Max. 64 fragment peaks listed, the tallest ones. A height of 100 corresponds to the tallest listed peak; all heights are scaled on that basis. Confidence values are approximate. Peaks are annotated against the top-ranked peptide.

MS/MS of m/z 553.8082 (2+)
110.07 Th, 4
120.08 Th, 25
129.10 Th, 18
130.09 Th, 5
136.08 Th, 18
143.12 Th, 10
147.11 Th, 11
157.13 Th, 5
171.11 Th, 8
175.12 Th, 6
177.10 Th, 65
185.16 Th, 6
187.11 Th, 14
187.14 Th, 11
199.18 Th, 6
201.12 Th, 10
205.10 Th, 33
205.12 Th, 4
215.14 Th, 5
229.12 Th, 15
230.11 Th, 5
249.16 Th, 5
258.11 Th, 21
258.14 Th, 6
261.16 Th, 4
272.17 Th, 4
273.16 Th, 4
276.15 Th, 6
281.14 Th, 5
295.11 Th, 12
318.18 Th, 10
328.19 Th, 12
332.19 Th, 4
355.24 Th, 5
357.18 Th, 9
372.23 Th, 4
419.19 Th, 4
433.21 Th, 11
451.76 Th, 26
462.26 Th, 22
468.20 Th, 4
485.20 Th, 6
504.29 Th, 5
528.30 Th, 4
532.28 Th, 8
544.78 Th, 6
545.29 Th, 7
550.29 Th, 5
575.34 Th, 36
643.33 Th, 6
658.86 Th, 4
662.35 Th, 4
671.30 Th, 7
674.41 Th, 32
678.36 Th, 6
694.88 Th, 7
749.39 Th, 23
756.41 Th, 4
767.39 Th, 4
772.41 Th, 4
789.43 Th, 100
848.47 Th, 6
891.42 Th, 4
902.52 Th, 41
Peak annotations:
147.11,y1+
276.15,y2+
462.26,y3+
575.34,y4+
674.41,y5+
789.43,y6+
902.52,y7+
451.76,y7++
205.10,b2+
318.18,b3+
433.21,b4+
532.28,b5+
129.10,y1-H2O+
130.09,y1-NH3+
258.14,y2-H2O+
772.41,y6-NH3+
177.10,a2+
201.12,int(ID-CO)
229.12,int(ID)
328.19,int(IDV)
120.08,Imm-F
Shortlist:
1) GFIDVIK(cm)EK | 0.75
Observed mass: 1105.602 Da

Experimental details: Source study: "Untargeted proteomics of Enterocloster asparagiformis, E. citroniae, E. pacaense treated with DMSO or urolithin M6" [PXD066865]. Recorded for this sample: material: cell lysate; treatment: vehicle (DMSO); time: 4 h. Proteolysis: trypsin. Instrument for these spectra: Orbitrap Fusion.